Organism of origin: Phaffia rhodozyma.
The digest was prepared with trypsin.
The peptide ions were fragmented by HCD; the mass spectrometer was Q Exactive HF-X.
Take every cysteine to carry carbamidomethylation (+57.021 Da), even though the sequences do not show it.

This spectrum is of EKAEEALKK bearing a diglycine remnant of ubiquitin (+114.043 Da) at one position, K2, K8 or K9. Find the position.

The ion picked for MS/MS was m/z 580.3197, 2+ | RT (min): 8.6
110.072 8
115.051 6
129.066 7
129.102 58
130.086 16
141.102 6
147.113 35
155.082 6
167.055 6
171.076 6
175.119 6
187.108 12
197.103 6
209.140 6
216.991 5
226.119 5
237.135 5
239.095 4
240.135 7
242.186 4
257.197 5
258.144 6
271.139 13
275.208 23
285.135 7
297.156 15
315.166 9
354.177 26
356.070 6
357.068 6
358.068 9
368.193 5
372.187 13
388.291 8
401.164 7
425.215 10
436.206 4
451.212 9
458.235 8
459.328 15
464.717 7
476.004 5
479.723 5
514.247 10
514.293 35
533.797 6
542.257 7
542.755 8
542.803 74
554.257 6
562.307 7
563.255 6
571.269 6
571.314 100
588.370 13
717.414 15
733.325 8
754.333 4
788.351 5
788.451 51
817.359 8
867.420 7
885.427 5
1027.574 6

It sits on K2: EK[GG]AEEALKK. What is seen for y2 at 275.208, y6 at 717.414 and y7 at 788.451 fits K2 and does not fit K8. Localization to K2 is in line with y1 at 147.113, y2 at 275.208 and y7 at 788.451; localization to K9 is not.

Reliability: 99%
Ions assigned: {"y1-H2O": 129.102, "y1-NH3": 130.086, "y1": 147.113, "internal LK": 242.186, "y2-H2O": 257.197, "y2": 275.208, "b2-H2O": 354.177, "b2": 372.187, "y3": 388.291, "internal AEEA": 401.164, "b3-H2O": 425.215, "y4": 459.328, "b4-H2O": 554.257, "p-H2O++": 571.314, "y5": 588.370, "y6": 717.414, "b6-H2O": 754.333, "y7": 788.451, "b7-H2O": 867.420, "b7": 885.427}